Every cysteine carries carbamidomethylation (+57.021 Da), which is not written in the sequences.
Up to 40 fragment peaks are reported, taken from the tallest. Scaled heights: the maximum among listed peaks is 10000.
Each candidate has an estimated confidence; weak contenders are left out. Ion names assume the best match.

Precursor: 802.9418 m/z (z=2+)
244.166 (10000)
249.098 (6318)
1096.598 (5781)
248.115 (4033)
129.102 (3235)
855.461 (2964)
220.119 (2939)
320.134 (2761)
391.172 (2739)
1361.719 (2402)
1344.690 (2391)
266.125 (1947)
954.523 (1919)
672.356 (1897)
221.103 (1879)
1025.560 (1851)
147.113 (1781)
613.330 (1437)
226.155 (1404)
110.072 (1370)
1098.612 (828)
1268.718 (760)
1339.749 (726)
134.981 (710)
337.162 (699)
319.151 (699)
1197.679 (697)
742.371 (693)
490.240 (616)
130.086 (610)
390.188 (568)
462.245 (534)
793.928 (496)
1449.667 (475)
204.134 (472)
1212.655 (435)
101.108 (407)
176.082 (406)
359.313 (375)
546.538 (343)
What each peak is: y1 +K (147.11); y2 +P (244.17); y9 (1098.61); y10 +V (1197.68); y11 +A (1268.72); y12 +A (1339.75); b2 +QH (266.13); b3 +A (337.16); b12 (1361.72); y1-H2O (129.10); y1-NH3 (130.09); y2-H2O (226.16); b2-H2O (248.12); b2-NH3 (249.10); b3-H2O (319.15); b3-NH3 (320.13); b4-H2O (390.19); b4-NH3 (391.17); b5-NH3 (490.24); b12-NH3 (1344.69); b12-H2O++ (672.36); Imm-K (101.11); Imm-H (110.07)
Plausible peptides:
1) QHAAVLEERVLDPK	90%
Modified residues: none
Theoretical neutral mass: 1603.8682 Da
Precursor mass error: +0.5 ppm
Matched intensity: 67%
Bond coverage: 6 of 13
Species: Mus musculus
Stretches of unproven order: Q1-H2, L6-D12

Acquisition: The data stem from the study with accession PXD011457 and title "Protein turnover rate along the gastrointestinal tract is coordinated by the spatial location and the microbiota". Species of origin: Mus musculus. Conditions of this sample: fraction: SAX fraction pH 11. Peptides were produced with trypsin as the protease. Precursor fragmentation: HCD.